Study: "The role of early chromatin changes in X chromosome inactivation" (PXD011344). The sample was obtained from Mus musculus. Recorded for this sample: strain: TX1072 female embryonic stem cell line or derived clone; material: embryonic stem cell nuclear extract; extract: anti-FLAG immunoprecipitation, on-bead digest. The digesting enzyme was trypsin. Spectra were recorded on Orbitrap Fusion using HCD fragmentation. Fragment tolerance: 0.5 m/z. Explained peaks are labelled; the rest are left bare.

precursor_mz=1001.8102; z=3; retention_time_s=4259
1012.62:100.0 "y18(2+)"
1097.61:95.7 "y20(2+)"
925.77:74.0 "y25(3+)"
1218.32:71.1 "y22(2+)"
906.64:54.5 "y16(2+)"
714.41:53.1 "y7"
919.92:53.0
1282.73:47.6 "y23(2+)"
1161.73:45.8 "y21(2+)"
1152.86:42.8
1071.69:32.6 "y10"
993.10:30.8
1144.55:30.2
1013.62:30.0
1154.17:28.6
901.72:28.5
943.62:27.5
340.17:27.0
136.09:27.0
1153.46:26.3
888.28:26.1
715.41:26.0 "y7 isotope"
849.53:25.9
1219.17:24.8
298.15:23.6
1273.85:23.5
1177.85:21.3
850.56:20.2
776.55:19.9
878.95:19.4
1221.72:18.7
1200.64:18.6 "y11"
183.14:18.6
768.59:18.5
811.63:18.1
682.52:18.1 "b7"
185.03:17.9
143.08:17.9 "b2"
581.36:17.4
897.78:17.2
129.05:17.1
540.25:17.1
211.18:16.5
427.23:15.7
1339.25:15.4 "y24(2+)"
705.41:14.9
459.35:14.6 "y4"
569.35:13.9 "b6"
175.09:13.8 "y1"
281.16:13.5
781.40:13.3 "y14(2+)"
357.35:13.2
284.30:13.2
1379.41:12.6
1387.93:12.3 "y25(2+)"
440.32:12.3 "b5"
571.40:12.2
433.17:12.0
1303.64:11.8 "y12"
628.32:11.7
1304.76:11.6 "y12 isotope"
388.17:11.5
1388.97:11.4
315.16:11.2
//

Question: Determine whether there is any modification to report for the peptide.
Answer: Modifications to report: none.

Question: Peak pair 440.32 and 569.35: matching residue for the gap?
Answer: The gap equals 129.03 and corresponds to glutamate (E), which has a residue mass of 129.04.

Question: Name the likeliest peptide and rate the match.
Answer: AASPLELQGLPDLHEECEENNPSAGNLR, probability 0.99